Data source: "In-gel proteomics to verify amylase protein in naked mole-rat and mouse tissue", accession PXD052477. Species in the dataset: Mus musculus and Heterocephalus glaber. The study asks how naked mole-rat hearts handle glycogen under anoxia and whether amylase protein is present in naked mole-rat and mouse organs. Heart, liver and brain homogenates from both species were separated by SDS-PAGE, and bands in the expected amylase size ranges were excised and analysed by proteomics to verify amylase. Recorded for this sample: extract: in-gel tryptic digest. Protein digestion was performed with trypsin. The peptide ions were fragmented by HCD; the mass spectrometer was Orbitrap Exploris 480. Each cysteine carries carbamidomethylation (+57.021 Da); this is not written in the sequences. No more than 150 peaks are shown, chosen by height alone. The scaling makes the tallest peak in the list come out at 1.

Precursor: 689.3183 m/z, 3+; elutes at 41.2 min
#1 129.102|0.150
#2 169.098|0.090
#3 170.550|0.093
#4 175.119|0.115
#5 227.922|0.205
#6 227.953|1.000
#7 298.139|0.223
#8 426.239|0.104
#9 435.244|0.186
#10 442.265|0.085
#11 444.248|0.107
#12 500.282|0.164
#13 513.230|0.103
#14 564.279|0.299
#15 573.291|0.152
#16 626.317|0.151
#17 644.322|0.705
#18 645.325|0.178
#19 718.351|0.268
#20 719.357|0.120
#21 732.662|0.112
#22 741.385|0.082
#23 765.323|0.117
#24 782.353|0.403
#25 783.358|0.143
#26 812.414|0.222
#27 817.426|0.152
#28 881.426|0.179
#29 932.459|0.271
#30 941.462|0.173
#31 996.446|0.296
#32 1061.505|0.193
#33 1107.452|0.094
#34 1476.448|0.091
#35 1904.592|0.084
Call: DSKLEAPAEEDVW(+31.99)EM(+15.99)LR - 90%
Monoisotopic mass: 2064.9310 Da | Intensity explained: 70% | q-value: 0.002 | Residues the ladder does not order: D1-S2, K3-L4, M15-L16
Assigned peaks: {"169.098": "int(AP)", "175.119": "y1", "298.139": "int(EAP)", "426.239": "b4-18", "435.244": "y3", "442.265": "int(KLEA)", "444.248": "b4", "500.282": "y4-64", "564.279": "y4", "573.291": "b5", "626.317": "b6-18", "644.322": "b6", "645.325": "b6 isotope", "718.351": "y5-64", "719.357": "y5-64 isotope", "741.385": "b7", "765.323": "y5-17", "782.353": "y5", "783.358": "y5 isotope", "812.414": "b8", "817.426": "y6-64", "881.426": "y6", "932.459": "y15^2+", "941.462": "b9", "996.446": "y7"}